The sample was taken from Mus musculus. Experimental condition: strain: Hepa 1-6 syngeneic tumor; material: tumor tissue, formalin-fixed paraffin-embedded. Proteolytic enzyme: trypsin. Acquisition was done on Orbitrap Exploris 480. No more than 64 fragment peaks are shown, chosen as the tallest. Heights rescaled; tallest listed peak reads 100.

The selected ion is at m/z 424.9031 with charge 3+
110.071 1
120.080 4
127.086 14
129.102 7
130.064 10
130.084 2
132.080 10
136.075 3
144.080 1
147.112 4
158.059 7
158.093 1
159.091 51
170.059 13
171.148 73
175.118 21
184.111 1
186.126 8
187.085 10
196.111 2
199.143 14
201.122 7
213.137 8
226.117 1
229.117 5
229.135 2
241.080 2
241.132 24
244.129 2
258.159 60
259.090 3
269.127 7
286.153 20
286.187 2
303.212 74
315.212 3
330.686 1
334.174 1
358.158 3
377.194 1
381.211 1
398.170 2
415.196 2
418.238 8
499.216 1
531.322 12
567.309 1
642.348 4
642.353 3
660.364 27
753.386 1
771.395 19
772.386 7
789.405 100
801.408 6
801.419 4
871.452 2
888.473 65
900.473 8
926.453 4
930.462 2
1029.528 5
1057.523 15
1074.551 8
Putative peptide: VVWVEEIDKR
Certainty: 50%
Runners-up: VVWVEELDKR (50%)
The I/L forms fit the peaks equally well.
Interpreted peaks (first sequence):
y6: 789.405
y2: 303.212
a2: 171.148
y7: 888.473
int. VW-CO: 258.159
imm(W): 159.091
y5: 660.364
y1: 175.118
int. VW: 286.153
y6-H2O: 771.395
y8-NH3: 1057.523
b2: 199.143
y4: 531.322
y3: 418.238
y8: 1074.551
y6-NH3: 772.386
int. VE-CO: 201.122
int. VE: 229.117
int. EE: 259.090
int. VEE: 358.158
y5-H2O: 642.353
int. WVE: 415.196
y2-NH3: 286.187
y7-NH3: 871.452
int. DK: 244.129
int. EE-H2O: 241.080
y5^2+: 330.686
y1-NH3: 158.093